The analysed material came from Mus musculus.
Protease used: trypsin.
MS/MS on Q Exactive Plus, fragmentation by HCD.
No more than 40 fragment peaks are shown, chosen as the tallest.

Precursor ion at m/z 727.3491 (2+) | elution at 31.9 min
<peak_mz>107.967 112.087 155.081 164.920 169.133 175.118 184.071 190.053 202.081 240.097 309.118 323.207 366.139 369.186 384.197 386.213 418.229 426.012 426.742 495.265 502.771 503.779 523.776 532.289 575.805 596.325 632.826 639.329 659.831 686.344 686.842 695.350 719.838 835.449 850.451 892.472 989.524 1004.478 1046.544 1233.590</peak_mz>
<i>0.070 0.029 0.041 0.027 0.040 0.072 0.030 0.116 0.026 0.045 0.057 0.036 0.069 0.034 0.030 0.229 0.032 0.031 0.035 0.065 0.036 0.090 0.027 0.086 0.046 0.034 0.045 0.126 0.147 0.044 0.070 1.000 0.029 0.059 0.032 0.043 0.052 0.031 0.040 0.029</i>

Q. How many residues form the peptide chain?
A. Number of residues: 15.

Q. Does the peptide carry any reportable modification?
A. Yes. Present: acetylation on the N-terminus and oxidation on M1.

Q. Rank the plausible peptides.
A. (+42.01)-M(+15.99)NSGPGPVGGRPGGR
Posterior probability: 0.99

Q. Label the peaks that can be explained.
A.
mz,ion
175.118,y1
386.213,y4
426.742,y9^2+
503.779,y11^2+
532.289,y12^2+
575.805,y13^2+
632.826,y14^2+
190.053,b1
369.186,y4-NH3
639.329,y7-NH3
835.449,y9-NH3
418.229,y9-NH3^2+
892.472,y10-NH3
989.524,y11-NH3
495.265,y11-NH3^2+
1046.544,y12-NH3
523.776,y12-NH3^2+
240.097,b2-CH4SO
695.350,precursor-CH4SO^2+
112.087,R-NH3 immonium

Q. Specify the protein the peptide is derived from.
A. Actin nucleation-promoting factor WAS (Was, P70315), residues 1 to 15.

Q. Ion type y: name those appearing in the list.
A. y1, y4, y9, y11, y12, y13 and y14.